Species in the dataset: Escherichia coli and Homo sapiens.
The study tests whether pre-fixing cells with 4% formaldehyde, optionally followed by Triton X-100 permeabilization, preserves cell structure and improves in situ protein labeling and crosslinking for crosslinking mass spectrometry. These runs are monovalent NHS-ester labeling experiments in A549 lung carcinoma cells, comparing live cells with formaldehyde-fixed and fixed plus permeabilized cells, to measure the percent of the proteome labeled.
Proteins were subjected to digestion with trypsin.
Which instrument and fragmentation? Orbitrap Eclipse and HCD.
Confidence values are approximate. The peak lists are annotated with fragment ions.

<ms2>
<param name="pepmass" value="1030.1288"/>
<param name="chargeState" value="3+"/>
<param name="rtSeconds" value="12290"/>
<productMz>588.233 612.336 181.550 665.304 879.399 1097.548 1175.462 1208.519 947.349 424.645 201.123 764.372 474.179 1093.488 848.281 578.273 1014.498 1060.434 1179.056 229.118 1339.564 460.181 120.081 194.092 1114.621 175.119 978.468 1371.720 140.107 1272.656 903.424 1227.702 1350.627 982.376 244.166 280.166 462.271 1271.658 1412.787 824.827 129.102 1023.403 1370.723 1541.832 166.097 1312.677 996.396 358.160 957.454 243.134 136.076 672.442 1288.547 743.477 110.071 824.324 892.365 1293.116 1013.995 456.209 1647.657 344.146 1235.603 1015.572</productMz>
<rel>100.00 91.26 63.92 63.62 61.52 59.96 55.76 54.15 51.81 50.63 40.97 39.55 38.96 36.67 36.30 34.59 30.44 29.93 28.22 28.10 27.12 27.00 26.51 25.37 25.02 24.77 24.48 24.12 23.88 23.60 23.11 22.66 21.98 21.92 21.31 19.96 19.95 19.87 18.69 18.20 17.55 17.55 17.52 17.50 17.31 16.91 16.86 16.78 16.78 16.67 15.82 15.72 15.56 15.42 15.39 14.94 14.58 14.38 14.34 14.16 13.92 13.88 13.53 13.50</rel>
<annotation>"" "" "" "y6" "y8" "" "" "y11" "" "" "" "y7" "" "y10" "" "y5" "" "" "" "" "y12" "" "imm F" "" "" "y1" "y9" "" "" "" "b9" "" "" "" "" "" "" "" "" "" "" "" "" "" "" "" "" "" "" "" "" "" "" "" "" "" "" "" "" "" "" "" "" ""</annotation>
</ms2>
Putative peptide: LMSANASDLPLSIEC(cam)FMN(deam)DVDVSGTMNR
Confidence: probable
Theoretical neutral mass: 3087.3657 Da
Error: -0.4 ppm
Matched intensity: 23%
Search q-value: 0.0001